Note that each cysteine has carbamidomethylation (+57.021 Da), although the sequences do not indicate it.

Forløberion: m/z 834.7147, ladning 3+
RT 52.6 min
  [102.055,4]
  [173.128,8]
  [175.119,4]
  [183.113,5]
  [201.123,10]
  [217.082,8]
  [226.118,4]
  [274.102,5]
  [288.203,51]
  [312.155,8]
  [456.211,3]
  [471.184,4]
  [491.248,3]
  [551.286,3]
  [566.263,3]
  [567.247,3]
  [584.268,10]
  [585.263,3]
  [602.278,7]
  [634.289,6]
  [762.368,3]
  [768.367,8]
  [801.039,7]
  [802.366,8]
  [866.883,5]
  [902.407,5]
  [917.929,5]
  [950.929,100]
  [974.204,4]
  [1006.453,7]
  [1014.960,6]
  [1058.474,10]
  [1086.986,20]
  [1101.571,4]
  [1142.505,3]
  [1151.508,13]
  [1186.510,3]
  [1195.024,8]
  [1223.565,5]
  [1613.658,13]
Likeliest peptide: LSEGSQPAEEEEDQETPSRN[+0.9840]LR, 0.95
Mods: deamidation on N20 | Molecular formula: C100H160N30O45 | Calculated mass: 2501.1154 Da | Precursor error: +2.8 ppm | Matched intensity: 82% | Bond coverage: 12 of 21 | Species: Homo sapiens
Fragment assignments: {"E immonium": 102.055, "a2": 173.128, "y1": 175.119, "b2-H2O": 183.113, "b2": 201.123, "internal SE": 217.082, "internal QP": 226.118, "internal SEG": 274.102, "y2": 288.203, "b3-H2O": 312.155, "b5-H2O": 456.211, "y9 2+": 551.286, "b6-H2O": 584.268, "b6": 602.278, "y13 2+": 802.366, "y14 2+": 866.883, "y15 2+": 902.407, "y16 2+": 950.929, "y17-NH3 2+": 1006.453, "y17 2+": 1014.960, "y18 2+": 1058.474, "y19 2+": 1086.986, "y9": 1101.571, "y20-H2O 2+": 1142.505, "y20 2+": 1151.508, "y21-NH3 2+": 1186.510, "y21 2+": 1195.024}

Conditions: Species sampled: Homo sapiens. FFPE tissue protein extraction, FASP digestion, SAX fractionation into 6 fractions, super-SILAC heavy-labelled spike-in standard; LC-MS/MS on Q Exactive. Sample conditions: material: prostate tissue, FFPE radical prostatectomy; extract: whole cell protein extract, FASP digest; method: super-SILAC spike-in, SAX fractionation, Q Exactive. The protease here was trypsin. Fragmentation technique: HCD.